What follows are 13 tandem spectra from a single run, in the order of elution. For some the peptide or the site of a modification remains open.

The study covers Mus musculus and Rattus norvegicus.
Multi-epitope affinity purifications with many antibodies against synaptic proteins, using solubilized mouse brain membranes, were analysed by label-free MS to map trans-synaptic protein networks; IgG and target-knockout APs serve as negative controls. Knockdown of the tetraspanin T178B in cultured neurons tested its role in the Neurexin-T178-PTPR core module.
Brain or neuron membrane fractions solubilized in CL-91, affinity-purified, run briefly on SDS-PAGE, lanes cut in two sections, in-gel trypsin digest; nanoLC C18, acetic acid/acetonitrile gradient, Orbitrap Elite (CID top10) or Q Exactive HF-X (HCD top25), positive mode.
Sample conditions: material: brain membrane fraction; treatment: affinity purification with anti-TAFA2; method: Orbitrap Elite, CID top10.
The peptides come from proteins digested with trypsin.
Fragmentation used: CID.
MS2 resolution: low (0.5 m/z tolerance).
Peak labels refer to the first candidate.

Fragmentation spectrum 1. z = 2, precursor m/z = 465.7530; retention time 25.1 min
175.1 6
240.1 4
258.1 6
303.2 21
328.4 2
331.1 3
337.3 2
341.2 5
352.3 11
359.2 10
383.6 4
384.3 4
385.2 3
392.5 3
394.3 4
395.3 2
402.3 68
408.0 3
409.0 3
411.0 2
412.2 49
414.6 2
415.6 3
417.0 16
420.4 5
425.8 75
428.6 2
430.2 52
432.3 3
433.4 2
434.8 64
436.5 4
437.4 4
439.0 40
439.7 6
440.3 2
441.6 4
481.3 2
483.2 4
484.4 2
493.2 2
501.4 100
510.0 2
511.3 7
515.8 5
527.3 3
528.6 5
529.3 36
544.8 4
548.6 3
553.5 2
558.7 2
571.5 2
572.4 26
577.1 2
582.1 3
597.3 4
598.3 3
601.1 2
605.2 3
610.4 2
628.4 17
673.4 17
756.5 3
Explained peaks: 175.1 y1 +R, 303.2 y2 +Q, 402.3 y3 +V, 501.4 y4 +V, 572.4 y5 +A, 673.4 y6 +T, 258.1 b2 +(+27.99)-TQ, 359.2 b3 +T, 430.2 b4 +A, 529.3 b5 +V, 628.4 b6 +V, 756.5 b7 +Q, 384.3 y3-H2O, 240.1 b2-H2O, 341.2 b3-H2O, 412.2 b4-H2O, 511.3 b5-H2O, 331.1 a3
Proposed sequence: (+27.99)-TQTAVVQR
ID confidence: 90%
Close rivals: none close
Calculated mass: 929.4930 Da | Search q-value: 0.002

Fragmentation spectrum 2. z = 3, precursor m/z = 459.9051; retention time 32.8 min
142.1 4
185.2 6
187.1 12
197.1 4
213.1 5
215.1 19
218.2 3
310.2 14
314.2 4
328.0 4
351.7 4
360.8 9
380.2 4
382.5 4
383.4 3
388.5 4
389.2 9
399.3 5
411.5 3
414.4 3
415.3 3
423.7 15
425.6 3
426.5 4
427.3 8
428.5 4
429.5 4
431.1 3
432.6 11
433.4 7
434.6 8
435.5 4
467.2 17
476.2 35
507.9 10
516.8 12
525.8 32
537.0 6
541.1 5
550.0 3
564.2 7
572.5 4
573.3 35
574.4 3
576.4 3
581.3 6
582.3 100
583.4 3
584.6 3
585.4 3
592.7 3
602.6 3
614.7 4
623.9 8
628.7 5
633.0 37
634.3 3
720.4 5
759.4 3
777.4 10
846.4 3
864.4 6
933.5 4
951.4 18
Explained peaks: 218.2 y2 +AK, 720.4 y8, 360.8 y8++, 777.4 y9 +G, 389.2 y9++, 864.4 y10 +S, 432.6 y10++, 951.4 y11 +S, 476.2 y11++, 525.8 y12++ +V, 582.3 y13++ +L, 633.0 y14++ +T, 215.1 b2 +IT, 427.3 b4 +LV, 846.4 y10-H2O, 423.7 y10-H2O++, 467.2 y11-H2O++, 197.1 b2-H2O, 310.2 b3-H2O, 507.9 b11-H2O++, 187.1 a2, 516.8 b11++ or y12-H2O++, 573.3 a6 or y13-H2O++
Proposed sequence: ITLVSSGS(-18.01)GTM(+15.99)GAAK
ID confidence: 50%
Close rivals: ITLVSSGSGT(-18.01)M(+15.99)GAAK (40%)
The doubt is over which residue is modified.

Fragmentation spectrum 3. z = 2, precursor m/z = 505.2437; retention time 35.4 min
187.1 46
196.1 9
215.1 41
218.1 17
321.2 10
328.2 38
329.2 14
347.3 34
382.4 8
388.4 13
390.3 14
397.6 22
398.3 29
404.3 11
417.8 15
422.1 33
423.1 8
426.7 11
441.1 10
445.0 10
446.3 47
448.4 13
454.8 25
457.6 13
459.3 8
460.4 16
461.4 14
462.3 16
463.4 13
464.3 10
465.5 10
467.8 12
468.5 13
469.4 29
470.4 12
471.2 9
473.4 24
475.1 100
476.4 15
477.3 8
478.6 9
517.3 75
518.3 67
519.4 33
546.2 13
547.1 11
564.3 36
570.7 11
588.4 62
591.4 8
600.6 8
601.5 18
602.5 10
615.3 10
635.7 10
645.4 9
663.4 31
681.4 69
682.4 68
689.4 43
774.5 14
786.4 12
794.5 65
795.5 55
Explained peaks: 218.1 y2 +AK, 347.3 y3 +E, 446.3 y4 +V, 517.3 y5 +A, 588.4 y6 +A, 689.4 y7 +T, 321.2 b2 +(+27.99)-EY, 422.1 b3 +T, 564.3 b5 +AA, 663.4 b6 +V, 404.3 b3-H2O, 546.2 b5-H2O, 645.4 b6-H2O, 423.1 b3 M+1
Proposed sequence: (+27.99)-EYTAAVEAK
ID confidence: 85%
Close rivals: anything else (15%)
Calculated mass: 1008.4764 Da | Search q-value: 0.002

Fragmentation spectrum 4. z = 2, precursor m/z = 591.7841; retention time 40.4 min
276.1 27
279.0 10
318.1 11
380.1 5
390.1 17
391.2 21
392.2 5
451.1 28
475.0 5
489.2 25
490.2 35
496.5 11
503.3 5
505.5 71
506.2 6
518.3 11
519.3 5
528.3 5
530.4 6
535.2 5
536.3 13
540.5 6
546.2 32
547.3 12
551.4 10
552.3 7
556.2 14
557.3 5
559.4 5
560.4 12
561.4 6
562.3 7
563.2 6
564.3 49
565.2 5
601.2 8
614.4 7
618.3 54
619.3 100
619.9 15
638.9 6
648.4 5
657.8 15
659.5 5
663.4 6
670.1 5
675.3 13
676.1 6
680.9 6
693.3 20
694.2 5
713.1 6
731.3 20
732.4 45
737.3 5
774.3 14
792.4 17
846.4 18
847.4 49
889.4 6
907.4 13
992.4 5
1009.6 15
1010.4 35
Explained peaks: 276.1 y2 +TR, 391.2 y3 +N(+0.98), 490.2 y4 +V, 619.3 y5 +E, 732.4 y6 +I, 847.4 y7 +D, 1010.4 y8 +Y, 505.5 y8++, 556.2 y9++ +T, 451.1 b4, 564.3 b5 +I, 693.3 b6 +E, 792.4 b7 +V, 907.4 b8 +N(+0.98), 601.2 y5-H2O, 992.4 y8-H2O, 318.1 b3-H2O, 546.2 b5-H2O, 675.3 b6-H2O, 774.3 b7-H2O, 889.4 b8-H2O, 536.3 a5, 392.2 y3 M+1, 547.3 b5-H2O M+1, 565.2 b5 M+1, 676.1 b6-H2O M+1, 694.2 b6 M+1
Proposed sequence: ATYDIEVN(+0.98)TR
ID confidence: 99%
Close rivals: none close
Calculated mass: 1181.5564 Da | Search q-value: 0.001

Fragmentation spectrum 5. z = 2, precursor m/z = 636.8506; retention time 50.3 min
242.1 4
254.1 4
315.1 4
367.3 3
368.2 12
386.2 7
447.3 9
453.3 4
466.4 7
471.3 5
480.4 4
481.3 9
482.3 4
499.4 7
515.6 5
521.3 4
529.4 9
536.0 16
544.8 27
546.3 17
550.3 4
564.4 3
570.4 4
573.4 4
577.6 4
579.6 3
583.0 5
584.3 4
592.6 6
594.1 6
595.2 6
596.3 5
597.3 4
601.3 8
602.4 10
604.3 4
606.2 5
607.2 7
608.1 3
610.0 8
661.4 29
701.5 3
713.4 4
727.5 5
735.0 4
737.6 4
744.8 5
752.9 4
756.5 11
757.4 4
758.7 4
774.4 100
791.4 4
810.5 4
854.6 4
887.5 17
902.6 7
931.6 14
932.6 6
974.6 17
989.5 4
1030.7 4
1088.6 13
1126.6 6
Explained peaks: 447.3 y3 +WNK, 546.3 y4 +V, 774.4 y6 +EV, 887.5 y7 +L, 601.3 y10++ +K(+27.99)SA, 315.1 b3 +AK(+27.99)S, 386.2 b4 +A, 499.4 b5 +L, 727.5 b7 +EV, 1126.6 b10 +VWN, 756.5 y6-H2O, 368.2 b4-H2O, 481.3 b5-H2O
Proposed sequence: AK(+27.99)SALEVVWNK
ID confidence: 55%
Close rivals: AKS(+27.99)ALEVVWNK (25%); (+27.99)-AKSALEVVWNK (10%)
The doubt is over which residue is modified.

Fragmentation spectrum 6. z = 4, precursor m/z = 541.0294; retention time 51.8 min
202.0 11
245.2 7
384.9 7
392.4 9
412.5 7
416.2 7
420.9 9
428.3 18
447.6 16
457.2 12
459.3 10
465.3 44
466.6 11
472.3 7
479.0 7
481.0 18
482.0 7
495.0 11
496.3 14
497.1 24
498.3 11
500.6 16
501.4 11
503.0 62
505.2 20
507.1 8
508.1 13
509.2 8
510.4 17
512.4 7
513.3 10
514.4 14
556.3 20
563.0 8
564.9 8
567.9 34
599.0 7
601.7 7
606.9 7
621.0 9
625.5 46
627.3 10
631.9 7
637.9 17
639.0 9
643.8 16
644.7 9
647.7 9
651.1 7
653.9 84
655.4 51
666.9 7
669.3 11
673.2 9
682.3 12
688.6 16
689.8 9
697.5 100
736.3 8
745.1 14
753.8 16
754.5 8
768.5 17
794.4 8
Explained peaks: 567.9 y10++, 625.5 y11++ +D, 653.9 y12++ +G, 697.5 y13++ +S, 465.3 y13+++, 503.0 y14+++ +L, 457.2 b4, 556.3 b5 +V, 655.4 b6 +V, 768.5 b7 +L, 514.4 b10++ +SGD
Proposed sequence: VDEIVVLSGDN(+0.98)SKVTSEVNR
ID confidence: 70%
Close rivals: VDEIVVLSGDNSKVTSEVN(+0.98)R (25%)
The doubt is over which residue is modified.

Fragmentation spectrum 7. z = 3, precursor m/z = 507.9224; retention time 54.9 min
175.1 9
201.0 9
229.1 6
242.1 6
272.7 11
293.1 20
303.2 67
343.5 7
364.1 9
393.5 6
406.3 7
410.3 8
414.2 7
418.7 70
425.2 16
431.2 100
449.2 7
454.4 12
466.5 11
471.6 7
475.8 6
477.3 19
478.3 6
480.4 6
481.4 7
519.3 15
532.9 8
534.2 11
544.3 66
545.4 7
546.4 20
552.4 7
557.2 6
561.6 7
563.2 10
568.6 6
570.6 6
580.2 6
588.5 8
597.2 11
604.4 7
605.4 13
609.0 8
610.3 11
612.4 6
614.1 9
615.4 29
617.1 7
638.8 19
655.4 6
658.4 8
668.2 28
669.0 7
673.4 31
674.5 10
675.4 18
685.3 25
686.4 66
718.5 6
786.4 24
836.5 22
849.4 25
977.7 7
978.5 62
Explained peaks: 175.1 y1 +R, 303.2 y3 +GA, 431.2 y4 +Q, 544.3 y5 +L, 272.7 y5++, 673.4 y6 +E, 836.5 y7 +Y, 418.7 y7++, 454.4 y8++ +A, 675.4 y12++, 615.4 b6, 686.4 b7 +A, 849.4 b8 +Y, 425.2 b8++, 978.5 b9 +E, 546.4 b10++ +L, 610.3 b11++ +Q, 638.8 b12++ +G, 414.2 y4-NH3, 655.4 y6-H2O, 597.2 b6-H2O, 545.4 y5 M+1
Proposed sequence: TAEAQ(+0.98)LAYELQGAR
ID confidence: 95%
Close rivals: none close
Calculated mass: 1520.7471 Da | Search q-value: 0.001

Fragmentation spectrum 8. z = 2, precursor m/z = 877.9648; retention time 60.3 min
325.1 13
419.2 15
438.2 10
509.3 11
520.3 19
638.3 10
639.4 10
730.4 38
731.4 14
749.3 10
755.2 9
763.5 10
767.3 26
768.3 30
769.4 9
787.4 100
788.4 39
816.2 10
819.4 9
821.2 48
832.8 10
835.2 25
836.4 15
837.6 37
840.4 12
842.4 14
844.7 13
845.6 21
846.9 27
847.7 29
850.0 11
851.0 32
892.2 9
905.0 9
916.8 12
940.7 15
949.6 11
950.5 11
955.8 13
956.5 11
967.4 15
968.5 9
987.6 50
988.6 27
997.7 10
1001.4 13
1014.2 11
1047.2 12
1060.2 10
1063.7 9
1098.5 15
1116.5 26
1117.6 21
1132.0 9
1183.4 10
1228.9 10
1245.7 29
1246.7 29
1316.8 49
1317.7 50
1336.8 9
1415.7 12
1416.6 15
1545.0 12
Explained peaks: 419.2 y4, 520.3 y5 +T, 730.4 y7 +PL, 787.4 y8 +G, 987.6 y10 +IS, 1116.5 y11 +E, 1245.7 y12 +E, 1316.8 y13 +A, 1415.7 y14 +V, 821.2 y16++ +PQ, 438.2 b4, 509.3 b5 +A, 638.3 b6 +E, 767.3 b7 +E, 967.4 b9 +IS, 749.3 b7-H2O, 949.6 b9-H2O, 950.5 b9-NH3, 1317.7 b13-H2O, 731.4 y7 M+1, 788.4 y8 M+1, 968.5 b9 M+1, 988.6 y10 M+1, 1117.6 y11 M+1
Proposed sequence: LPQVAEEISGPLTSANK at M+1
ID confidence: 80%
Close rivals: anything else (20%)

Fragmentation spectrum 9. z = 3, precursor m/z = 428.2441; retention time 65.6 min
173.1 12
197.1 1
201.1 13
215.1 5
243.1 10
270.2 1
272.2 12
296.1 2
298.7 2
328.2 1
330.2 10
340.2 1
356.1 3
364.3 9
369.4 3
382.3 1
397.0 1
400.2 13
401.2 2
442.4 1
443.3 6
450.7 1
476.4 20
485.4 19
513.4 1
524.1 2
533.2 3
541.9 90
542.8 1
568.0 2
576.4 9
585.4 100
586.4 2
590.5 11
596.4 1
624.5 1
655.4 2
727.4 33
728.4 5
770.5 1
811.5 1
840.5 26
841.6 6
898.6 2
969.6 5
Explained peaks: 272.2 y2 +PR, 400.2 y3 +Q, 727.4 y6 +MT(-18.01)L, 364.3 y6++, 840.5 y7 +I, 969.6 y8 +E, 485.4 y8++, 541.9 y9++ +L, 585.4 y10++ +S, 201.1 b2 +IS, 443.3 b4 +LE, 770.5 b7 +IMT(-18.01), 476.4 y8-H2O++, 576.4 y10-H2O++, 296.1 b3-H2O, 173.1 a2, 401.2 y3 M+1, 728.4 y6 M+1, 841.6 y7 M+1
Proposed sequence: ISLEIMT(-18.01)LQPR
ID confidence: 90%
Close rivals: none close
Calculated mass: 1281.7115 Da | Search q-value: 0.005

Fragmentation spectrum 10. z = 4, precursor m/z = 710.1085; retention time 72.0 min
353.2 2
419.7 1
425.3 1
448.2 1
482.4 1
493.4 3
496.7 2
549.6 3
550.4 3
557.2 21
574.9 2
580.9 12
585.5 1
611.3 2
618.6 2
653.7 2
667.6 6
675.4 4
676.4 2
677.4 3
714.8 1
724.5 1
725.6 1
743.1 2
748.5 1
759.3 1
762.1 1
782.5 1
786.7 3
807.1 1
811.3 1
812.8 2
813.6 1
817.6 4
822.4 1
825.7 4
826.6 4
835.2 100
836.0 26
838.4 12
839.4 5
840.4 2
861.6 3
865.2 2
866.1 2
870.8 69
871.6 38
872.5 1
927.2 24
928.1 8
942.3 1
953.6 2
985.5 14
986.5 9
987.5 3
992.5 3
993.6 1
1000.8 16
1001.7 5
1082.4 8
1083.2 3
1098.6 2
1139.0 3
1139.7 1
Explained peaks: 992.5 y8, 743.1 y13++, 786.7 y14++ +S, 835.2 y15++ +P, 557.2 y15+++, 580.9 y16+++ +A, 927.2 y17++ +I, 1000.8 y18++ +F, 1082.4 y19++ +Y, 675.4 b5, 838.4 b6 +Y, 985.5 b7 +F, 1098.6 b8 +I, 861.6 y16-H2O++, 870.8 y16++ or y22+++, 676.4 b5 M+1, 839.4 b6 M+1, 986.5 b7 M+1, 993.6 y8 M+1
Proposed sequence: VQC(+57.02)C(+71.04)LYFIAPSGHGLKPLDIEFMK
ID confidence: 85%
Close rivals: anything else (15%)
Calculated mass: 2836.4114 Da | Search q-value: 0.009

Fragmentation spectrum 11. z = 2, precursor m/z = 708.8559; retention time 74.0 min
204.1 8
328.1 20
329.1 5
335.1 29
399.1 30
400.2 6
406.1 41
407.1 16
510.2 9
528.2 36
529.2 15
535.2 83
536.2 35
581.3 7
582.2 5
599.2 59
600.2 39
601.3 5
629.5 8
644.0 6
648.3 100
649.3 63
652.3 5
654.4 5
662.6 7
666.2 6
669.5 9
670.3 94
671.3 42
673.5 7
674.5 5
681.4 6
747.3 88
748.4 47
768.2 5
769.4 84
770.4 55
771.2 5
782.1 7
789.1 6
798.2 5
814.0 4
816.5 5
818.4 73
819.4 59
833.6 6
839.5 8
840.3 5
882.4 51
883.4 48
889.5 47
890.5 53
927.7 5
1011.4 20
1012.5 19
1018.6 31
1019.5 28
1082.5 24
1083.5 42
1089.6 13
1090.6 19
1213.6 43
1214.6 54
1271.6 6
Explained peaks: 204.1 y2 +GK, 335.1 y3 +M, 406.1 y4 +A, 535.2 y5 +E, 648.3 y6 +I, 747.3 y7 +V, 818.4 y8 +A, 889.5 y9 +A, 1018.6 y10 +E, 1089.6 y11 +A, 328.1 b3 +(+27.99)-IGE, 399.1 b4 +A, 528.2 b5 +E, 599.2 b6 +A, 670.3 b7 +A, 769.4 b8 +V, 882.4 b9 +I, 1011.4 b10 +E, 1082.5 b11 +A, 1213.6 b12 +M, 629.5 y13-H2O++, 510.2 b5-H2O, 581.3 b6-H2O, 652.3 b7-H2O, 400.2 b4 M+1, 407.1 y4 M+1, 529.2 b5 M+1, 536.2 y5 M+1, 671.3 b7 M+1, 748.4 y7 M+1, 770.4 b8 M+1
Proposed sequence: (+27.99)-IGEAEAAVIEAMGK
ID confidence: 90%
Close rivals: none close
Calculated mass: 1415.6966 Da | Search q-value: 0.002

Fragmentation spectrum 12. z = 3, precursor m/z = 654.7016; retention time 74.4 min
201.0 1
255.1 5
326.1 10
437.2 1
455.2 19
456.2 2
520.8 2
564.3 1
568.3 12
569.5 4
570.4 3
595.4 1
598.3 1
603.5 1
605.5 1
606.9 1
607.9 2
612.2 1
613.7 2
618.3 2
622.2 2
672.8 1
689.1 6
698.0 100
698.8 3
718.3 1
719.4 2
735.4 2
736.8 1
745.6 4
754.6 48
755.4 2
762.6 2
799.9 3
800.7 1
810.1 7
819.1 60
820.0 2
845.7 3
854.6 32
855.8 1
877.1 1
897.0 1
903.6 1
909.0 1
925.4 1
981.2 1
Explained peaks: 618.3 y6, 719.4 y7 +T, 698.0 y14++, 754.6 y15++ +L, 819.1 y16++ +E, 854.6 y17++ +A, 255.1 b2 +(+27.99)-LL, 326.1 b3 +A, 455.2 b4 +E, 568.3 b5 +L, 689.1 y14-H2O++, 745.6 y15-H2O++, 810.1 y16-H2O++, 456.2 b4 M+1
Proposed sequence: (+27.99)-LLAELPASVHALTGVDLSK
ID confidence: 85%
Close rivals: anything else (15%)
Calculated mass: 1961.0833 Da | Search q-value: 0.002

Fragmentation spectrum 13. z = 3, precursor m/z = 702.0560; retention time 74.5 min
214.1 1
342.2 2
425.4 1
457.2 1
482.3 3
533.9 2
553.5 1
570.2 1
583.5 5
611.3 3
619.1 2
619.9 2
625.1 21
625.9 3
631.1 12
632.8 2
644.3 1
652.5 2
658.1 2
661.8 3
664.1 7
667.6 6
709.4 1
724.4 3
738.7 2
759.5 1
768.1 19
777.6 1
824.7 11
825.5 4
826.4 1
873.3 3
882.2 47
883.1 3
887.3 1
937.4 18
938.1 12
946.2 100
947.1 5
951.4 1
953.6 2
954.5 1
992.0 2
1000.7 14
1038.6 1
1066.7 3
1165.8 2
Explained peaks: 482.3 y4, 611.3 y5 +E, 724.4 y6 +L, 953.6 y8 +QT, 1066.7 y9 +L, 533.9 y9++, 1165.8 y10 +V, 583.5 y10++, 768.1 y13++ +K(+27.99)NV, 824.7 y14++ +I, 882.2 y15++ +D, 946.2 y16++ +Q, 631.1 y16+++, 664.1 y17+++ +V, 1038.6 b9, 873.3 y15-H2O++, 625.1 y16-H2O+++, 937.4 y16-H2O++ or y16-NH3++, 954.5 y8 M+1
Proposed sequence: NVQDIK(+27.99)NVVLQTLEGHLR
ID confidence: 90%
Close rivals: none close
Calculated mass: 2103.1437 Da | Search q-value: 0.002